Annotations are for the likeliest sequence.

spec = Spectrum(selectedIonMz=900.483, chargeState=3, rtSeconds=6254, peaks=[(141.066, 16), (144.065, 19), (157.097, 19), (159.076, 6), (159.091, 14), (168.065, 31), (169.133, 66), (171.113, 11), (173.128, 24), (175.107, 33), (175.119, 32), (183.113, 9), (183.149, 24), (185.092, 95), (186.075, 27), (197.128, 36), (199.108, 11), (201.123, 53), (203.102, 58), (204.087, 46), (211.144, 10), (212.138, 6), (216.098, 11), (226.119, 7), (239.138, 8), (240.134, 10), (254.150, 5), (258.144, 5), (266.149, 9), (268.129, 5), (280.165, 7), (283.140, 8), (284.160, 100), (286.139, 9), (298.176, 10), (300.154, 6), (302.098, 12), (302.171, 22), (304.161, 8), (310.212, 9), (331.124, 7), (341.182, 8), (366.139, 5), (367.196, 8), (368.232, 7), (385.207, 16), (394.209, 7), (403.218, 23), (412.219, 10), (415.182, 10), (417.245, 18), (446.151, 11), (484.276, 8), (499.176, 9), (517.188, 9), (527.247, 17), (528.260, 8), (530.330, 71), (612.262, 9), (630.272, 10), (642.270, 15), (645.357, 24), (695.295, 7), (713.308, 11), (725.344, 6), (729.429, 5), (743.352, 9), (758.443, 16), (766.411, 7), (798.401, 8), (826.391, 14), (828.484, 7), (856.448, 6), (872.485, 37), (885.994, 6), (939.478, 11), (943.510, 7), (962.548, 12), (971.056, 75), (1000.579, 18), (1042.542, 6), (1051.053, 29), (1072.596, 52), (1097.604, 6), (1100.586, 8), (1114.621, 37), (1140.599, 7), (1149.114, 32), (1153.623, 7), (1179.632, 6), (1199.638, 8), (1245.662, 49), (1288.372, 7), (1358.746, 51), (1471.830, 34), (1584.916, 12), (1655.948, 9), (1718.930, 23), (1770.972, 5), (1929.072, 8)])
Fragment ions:
169.133 PV-CO internal
171.113 TP-CO internal
173.128 TV-CO internal
175.107 a2
175.119 y1
183.113 TV-H2O internal
185.092 b2-H2O
197.128 PV internal
199.108 TP internal
201.123 TV internal
203.102 b2
216.098 SQ internal
280.165 VTP-H2O internal
284.160 b3-H2O
298.176 VTP internal
300.154 DAL internal
302.098 DDA internal
302.171 b3
304.161 y2
331.124 SQD internal
385.207 b4-H2O
403.218 b4
412.219 PVSQ internal
415.182 DDAL internal
417.245 y3
446.151 SQDD internal
527.247 PVSQD internal
530.330 y4
642.270 PVSQDD internal
645.357 y5
758.443 y6
828.484 y14^2+
872.485 y7
885.994 y15^2+
943.510 y16^2+
1000.579 y8
1042.542 y18-NH3^2+
1051.053 y18^2+
1097.604 y9-NH3
1100.586 y19^2+
1114.621 y9
1140.599 y20-NH3^2+
1149.114 y20^2+
1199.638 y21^2+
1245.662 y10
1358.746 y11
1471.830 y12
1584.916 y13
1655.948 y14
1770.972 y15
Putative peptide: TTVTPVSQDDALLLMNKNIDILER (firm, 99%)
Elemental formula: C116H199N31O40S; Monoisotopic mass: 2698.4211 Da; Matched intensity: 65%; Cleavages seen: 21 of 23; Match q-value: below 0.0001; Order not shown by the fragments: S7-Q8

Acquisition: The sample under study is from Equus caballus. Protein cleavage by trypsin. Method used for fragmentation: HCD.